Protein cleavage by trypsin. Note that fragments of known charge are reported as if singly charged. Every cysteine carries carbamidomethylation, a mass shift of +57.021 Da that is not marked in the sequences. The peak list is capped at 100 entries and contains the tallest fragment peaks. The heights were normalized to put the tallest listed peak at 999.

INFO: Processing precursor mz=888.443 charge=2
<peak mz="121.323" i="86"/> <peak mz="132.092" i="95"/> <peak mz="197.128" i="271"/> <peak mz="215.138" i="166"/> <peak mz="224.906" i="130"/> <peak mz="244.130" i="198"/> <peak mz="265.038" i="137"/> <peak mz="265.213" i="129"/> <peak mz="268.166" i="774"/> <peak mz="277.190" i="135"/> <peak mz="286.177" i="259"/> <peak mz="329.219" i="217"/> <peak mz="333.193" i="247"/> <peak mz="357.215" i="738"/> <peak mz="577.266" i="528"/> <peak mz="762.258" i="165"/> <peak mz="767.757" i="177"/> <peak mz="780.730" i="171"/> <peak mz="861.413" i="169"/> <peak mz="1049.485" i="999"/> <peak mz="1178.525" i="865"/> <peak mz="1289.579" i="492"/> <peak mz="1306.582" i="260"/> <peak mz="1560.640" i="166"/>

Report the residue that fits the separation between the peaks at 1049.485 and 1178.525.
The two peaks differ by 129.040; this matches glutamate (E), residue mass 129.043.

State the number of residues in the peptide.
The peptide is 16 residues long.

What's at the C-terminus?
Lysine [K].

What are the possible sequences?
LTAALQESTANVDEWK [confident]

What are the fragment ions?
1049.485 is y(9); 1178.525 is y(10); 268.166 is b(3)-H2O; 357.215 is b(4); 577.266 is y(4); 1289.579 is y(11)-NH3; 197.128 is b(2)-H2O; 1306.582 is y(11); 286.177 is b(3); 333.193 is y(2); 329.219 is a(4); 244.130 is int. TAA; 861.413 is y(7); 215.138 is b(2)

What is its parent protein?
Homer protein homolog 2 isoform X1 (LOC118279157, A0A9R0DI12, Spodoptera frugiperda), residues 316 to 331; the same sequence is also encoded elsewhere (other genes: 2).

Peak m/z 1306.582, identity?
The peak at m/z 1306.582 is y(11): the last 11 residues (QESTANVDEWK), charge 1+.

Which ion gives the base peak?
That peak, m/z 1049.485, is y(9): the last 9 residues (STANVDEWK), charge 1+.